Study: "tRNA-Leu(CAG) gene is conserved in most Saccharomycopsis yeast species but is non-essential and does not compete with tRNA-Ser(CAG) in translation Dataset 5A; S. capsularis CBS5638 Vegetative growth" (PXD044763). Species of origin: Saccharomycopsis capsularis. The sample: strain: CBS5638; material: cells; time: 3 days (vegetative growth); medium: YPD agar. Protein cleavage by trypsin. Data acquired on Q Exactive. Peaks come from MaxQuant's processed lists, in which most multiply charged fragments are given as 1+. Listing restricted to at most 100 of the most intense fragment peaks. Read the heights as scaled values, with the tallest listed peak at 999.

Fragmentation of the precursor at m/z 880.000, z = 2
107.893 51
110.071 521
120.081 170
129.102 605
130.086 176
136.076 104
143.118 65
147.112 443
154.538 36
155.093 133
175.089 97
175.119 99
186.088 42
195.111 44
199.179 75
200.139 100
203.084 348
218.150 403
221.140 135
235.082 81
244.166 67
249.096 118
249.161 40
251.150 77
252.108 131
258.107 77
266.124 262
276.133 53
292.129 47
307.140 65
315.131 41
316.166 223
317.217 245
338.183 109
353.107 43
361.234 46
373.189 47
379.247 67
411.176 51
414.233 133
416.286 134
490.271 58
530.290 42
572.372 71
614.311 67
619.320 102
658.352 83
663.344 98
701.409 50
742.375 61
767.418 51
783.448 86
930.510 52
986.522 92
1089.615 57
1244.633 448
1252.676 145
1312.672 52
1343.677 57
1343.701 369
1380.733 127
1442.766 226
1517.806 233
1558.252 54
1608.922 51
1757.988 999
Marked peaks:
- y1 +K, 147.112
- y2 +A, 218.150
- y3 +V, 317.217
- y4 +V, 416.286
- y6 +GV, 572.372
- y7 +E, 701.409
- y10 +LFQ, 1089.615
- y11 +Y, 1252.676
- y12 +Q, 1380.733
- y13 +H, 1517.806
- b3 +KIH, 379.247
- b6 +QYL, 783.448
- b7 +F, 930.510
- b10 +QEG, 1244.633
- b11 +V, 1343.701
- b12 +V, 1442.766
- y1-H2O, 129.102
- y1-NH3, 130.086
- y2-H2O, 200.139
- b3-H2O, 361.234
- b4-NH3, 490.271
- b10-NH3 2+, 614.311
- b11-H2O 2+, 663.344
- internal IH, 251.150
- internal QE, 258.107
- internal HQ, 266.124
- internal FQ, 276.133
- internal QY, 292.129
- H immonium, 110.071
- F immonium, 120.081
- Y immonium, 136.076
Assignment: KIHQYLFQEGVVVAK [very strong, 99%]
Monoisotopic mass: 1757.9828 Da | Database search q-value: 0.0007 | Protein match: Ribosomal 40S subunit protein S10A (DASC09_055750, A0AAV5QUM2) | Protein positions: 10-24